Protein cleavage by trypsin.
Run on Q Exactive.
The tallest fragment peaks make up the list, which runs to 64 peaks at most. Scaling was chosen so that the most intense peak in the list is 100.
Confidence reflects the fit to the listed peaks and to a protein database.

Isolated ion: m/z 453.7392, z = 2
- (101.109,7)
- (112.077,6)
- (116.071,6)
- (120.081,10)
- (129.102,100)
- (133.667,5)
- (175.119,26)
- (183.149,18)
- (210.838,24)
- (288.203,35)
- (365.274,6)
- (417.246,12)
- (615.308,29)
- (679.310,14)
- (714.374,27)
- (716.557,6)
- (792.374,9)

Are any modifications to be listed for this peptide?
Yes. Modification entry: oxidation on M3.

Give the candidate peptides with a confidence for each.
1. KVM(ox)DEIR [firm]

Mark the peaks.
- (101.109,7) a1
- (112.077,6) ?
- (116.071,6) ?
- (120.081,10) ?
- (129.102,100) ?
- (133.667,5) ?
- (175.119,26) y1
- (183.149,18) ?
- (210.838,24) ?
- (288.203,35) y2
- (365.274,6) ?
- (417.246,12) y3
- (615.308,29) y5-CH4SO
- (679.310,14) y5
- (714.374,27) y6-CH4SO
- (716.557,6) ?
- (792.374,9) ?

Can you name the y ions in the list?
y1, y2, y3 and y5.

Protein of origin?
Negative regulator of genetic competence ClpC/MecB (clpC, P37571), residues 263 to 269.